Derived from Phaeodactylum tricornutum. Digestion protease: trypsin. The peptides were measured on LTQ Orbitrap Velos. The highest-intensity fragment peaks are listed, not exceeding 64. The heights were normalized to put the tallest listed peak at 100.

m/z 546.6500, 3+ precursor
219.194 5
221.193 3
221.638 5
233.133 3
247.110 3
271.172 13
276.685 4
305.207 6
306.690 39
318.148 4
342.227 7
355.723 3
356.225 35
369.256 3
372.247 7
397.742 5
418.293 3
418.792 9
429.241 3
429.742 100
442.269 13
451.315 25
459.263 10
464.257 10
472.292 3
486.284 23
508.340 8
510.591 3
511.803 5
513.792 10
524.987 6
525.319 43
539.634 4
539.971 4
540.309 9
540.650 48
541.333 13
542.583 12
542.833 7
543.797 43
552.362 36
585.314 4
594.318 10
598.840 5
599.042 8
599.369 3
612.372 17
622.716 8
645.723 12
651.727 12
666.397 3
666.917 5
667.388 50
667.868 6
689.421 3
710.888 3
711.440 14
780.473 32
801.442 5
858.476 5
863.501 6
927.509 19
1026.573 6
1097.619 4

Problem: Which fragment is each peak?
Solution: y1 = 451.315, y2 = 552.362, y2^2 = 276.685, y3 = 667.388, y4 = 780.473, y5 = 927.509, y5^2 = 464.257, y6 = 1026.573, y6^2 = 513.792, y7 = 1097.619, y8^2 = 598.840, b1 = 442.269, b1^2 = 221.638, b2 = 541.333, b2^2 = 271.172, b3 = 612.372, b3^2 = 306.690, b4 = 711.440, b4^2 = 356.225, b5 = 858.476, b5^2 = 429.742, b6^2 = 486.284, b7^2 = 543.797, b8^2 = 594.318, y7-18^2 = 540.309, b8-18^2 = 585.314, precursor-64^3 = 525.319, precursor-18^3 = 540.650, internal-VM(ox) = 247.110, internal-AVM(ox) = 318.148

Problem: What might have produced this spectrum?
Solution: (itraq8)-HVAVM(ox)LDTK(itraq8) - almost certain, 99%

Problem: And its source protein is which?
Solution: Pyruvate kinase (PK2, Q2TSW9), residues 92 to 100.